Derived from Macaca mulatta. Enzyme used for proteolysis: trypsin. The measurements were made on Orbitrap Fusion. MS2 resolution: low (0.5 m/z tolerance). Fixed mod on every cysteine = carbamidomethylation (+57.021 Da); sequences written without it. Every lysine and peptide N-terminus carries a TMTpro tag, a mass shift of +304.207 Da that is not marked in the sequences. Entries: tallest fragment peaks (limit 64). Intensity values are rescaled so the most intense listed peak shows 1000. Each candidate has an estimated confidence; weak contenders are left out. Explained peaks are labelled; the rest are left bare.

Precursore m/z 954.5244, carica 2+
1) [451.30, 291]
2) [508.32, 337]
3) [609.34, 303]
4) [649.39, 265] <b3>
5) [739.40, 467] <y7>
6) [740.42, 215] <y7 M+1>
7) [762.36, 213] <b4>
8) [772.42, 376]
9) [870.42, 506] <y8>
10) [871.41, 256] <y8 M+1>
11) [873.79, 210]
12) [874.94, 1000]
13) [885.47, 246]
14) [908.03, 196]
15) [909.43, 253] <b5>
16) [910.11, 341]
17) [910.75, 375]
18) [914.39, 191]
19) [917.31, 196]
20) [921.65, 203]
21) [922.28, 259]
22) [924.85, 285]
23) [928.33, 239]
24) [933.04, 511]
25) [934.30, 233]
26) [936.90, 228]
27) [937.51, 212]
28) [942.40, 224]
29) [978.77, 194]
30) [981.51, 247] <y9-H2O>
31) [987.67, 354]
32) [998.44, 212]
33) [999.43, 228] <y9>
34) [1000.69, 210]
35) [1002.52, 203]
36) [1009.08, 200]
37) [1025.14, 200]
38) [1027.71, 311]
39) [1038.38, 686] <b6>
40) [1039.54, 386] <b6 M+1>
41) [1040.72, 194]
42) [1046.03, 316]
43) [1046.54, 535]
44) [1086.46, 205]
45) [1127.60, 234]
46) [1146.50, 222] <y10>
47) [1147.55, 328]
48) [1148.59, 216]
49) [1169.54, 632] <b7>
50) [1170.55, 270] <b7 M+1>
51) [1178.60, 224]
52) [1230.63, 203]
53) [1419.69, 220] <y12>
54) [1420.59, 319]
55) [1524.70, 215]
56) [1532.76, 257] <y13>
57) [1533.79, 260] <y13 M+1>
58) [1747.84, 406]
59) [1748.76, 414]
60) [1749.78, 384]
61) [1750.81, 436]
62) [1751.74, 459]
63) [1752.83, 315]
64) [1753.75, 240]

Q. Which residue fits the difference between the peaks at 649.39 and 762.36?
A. A gap of 112.97 fits leucine or isoleucine (L/I), residue mass 113.08.

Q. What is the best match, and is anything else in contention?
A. ALCLFEMPTGVPLR
Conf.: secure

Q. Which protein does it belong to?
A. Amine oxidase (EGK_14339, G7MNG0), residues 419 to 432; number of other genes with the same peptide: 1.

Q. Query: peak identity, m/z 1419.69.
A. m/z 1419.69 is assigned as y12, that is, the last 12 residues (CLFEMPTGVPLR), charge 1+.